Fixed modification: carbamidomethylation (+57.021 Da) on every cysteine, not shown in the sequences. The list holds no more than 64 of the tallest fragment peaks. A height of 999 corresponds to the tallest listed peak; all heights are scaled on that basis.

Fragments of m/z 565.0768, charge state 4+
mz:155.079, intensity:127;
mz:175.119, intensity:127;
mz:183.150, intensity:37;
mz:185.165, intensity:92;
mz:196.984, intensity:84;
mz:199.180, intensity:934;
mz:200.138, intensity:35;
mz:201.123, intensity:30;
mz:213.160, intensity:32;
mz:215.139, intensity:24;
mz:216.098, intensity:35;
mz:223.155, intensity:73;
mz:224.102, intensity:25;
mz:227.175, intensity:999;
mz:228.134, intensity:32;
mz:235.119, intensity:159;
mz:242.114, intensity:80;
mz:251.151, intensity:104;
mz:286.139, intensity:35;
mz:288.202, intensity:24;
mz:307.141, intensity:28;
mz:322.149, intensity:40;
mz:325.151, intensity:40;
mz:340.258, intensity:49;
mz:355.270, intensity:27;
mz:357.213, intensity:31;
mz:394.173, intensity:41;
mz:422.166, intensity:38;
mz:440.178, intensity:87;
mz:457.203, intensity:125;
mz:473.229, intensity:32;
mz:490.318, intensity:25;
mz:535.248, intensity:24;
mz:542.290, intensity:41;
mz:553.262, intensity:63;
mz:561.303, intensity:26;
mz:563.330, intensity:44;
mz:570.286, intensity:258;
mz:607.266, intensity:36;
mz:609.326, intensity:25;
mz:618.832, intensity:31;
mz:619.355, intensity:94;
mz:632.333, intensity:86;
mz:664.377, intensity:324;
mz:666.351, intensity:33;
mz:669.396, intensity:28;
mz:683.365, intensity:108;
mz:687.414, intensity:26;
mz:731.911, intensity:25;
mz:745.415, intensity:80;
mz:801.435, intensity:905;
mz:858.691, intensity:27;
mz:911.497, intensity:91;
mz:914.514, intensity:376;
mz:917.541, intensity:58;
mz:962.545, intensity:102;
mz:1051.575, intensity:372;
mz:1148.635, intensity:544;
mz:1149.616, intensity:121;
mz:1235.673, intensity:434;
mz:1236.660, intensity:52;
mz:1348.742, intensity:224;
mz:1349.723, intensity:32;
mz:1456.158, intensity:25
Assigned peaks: 175.119 = y1; 288.202 = y2; 563.330 = y4; 664.377 = y5; 801.435 = y6; 914.514 = y7; 1051.575 = y8; 1148.635 = y9; 1235.673 = y10; 1348.742 = y11; 227.175 = b2; 340.258 = b3; 609.326 = y10-18^2; 199.180 = a2; 200.138 = internal-NL-28; 201.123 = internal-IS; 216.098 = internal-TN; 223.155 = internal-HI-28; 224.102 = internal-PGS-18; 228.134 = internal-NL; 235.119 = internal-PH; 242.114 = internal-PGS; 251.151 = internal-HI; 322.149 = internal-SPH; 457.203 = internal-PGSTN; 570.286 = internal-PGSTNL
Best candidate: LLLPGSTNLISPHIHTQFLR
Reliability: confident
Other possibilities: nothing close
Modifications: none | Molecular formula: C104H169N29O27 | Share of listed intensity explained: 76% | Bonds covered: 12 of 19 | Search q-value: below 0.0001 | Protein: HECT-type E3 ubiquitin transferase (SMACR_00686, A0A8S8ZV61) | Position in protein: 518-537 | Observed mass: 2256.278 Da

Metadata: Derived from Sordaria macrospora. Recorded for this sample: strain: R19027 (wild type); genotype: wild type; genome: PRJNA391581; material: mycelium; time: 7 days; medium: BMM liquid medium; method: trypsin digestion, pH 8. Digestion of the proteins employed trypsin.